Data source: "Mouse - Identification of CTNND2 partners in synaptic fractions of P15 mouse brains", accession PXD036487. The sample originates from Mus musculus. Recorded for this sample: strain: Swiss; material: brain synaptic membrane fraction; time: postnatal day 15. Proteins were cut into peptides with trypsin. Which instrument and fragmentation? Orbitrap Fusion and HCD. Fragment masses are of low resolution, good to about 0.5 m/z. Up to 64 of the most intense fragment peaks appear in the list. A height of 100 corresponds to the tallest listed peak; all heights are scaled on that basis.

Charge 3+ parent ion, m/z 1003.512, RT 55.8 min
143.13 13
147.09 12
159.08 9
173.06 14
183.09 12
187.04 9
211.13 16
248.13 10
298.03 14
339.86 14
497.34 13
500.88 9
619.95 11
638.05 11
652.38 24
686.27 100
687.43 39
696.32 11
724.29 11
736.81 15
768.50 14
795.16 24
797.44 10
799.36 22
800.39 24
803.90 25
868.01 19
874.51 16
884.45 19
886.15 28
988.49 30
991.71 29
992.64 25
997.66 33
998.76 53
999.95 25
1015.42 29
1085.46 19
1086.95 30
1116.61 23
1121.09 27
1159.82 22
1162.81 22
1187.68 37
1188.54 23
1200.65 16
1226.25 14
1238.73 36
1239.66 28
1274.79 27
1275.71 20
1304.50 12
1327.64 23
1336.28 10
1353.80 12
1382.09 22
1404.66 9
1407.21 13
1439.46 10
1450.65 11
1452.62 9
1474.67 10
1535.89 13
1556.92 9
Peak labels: y_1 at 147.09, y_2 at 248.13, b_12++ at 619.95, y_12++ at 638.05, b_6 at 652.38, y_6 at 686.27, y_6 isotope at 687.43, b_15++ at 768.50, b_16-H2O++ at 795.16, y_7 at 799.36, b_16++ at 803.90, b_17++ at 868.01, y_17++ at 886.15, b_20-H2O++ at 988.49, y_9 at 1015.42, y_21++ at 1086.95, y_10 at 1116.61, y_11 at 1187.68, y_11 isotope at 1188.54, b_12 at 1238.73, b_12 isotope at 1239.66, y_12 or b_25++ at 1274.79, b_15 at 1535.89
Interpretation: ERLGPVPSATTEPAEAQSATSELPQNVTK
Est. probability: 0.99
PTMs: none
Elemental formula: C127H210N36O48
Monoisotopic mass: 3007.5098 Da
Explained intensity: 47%
Bond coverage: 13 of 28
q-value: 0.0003
Organism: Mus musculus
Order taken from the database: E1-V6, P7-S8, A9-E12, P13-E15, S21-E22, P24-V27